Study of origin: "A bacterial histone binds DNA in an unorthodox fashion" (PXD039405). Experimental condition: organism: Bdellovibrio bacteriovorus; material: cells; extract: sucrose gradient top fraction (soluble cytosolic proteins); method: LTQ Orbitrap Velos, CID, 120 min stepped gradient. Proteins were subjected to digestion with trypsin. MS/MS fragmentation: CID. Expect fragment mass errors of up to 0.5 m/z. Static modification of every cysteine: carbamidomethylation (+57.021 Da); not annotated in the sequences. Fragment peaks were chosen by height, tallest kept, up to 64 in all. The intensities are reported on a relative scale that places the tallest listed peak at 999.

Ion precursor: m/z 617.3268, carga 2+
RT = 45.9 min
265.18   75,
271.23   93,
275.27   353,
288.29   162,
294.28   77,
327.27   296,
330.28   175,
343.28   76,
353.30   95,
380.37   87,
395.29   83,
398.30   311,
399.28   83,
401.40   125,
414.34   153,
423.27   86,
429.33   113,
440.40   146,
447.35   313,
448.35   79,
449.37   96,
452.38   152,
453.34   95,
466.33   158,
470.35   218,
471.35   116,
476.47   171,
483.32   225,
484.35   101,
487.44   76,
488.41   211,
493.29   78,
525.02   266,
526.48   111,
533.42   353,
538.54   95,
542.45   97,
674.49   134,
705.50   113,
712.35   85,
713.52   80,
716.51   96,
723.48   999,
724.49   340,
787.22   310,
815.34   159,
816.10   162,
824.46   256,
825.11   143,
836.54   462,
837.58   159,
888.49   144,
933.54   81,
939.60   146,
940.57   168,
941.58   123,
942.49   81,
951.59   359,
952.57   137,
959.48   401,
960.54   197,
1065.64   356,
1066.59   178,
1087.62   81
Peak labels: 265.18: b3-H2O+, 275.27: y2+, 398.30: b4+, 399.28: b4+ iso1, 429.33: y4-H2O+, 447.35: y4+, 448.35: y4+ iso1, 476.47: y8++, 483.32: a5+, 493.29: b5-H2O+, 533.42: y9++, 674.49: b6+, 705.50: y6-H2O+, 723.48: y6+, 724.49: y6+ iso1, 836.54: y7+, 837.58: y7+ iso1, 933.54: y8-H2O+, 951.59: y8+, 952.57: y8+ iso1, 959.48: b9+, 960.54: b9+ iso1, 1065.64: y9+, 1066.59: y9+ iso1, 1087.62: b10+
Peptide: APNDIYIGDKK - near certain
Mods: none
Error: -0.9 ppm
Intensity explained: 53%
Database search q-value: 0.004
Residues the ladder does not order: A1-P2, G8-D9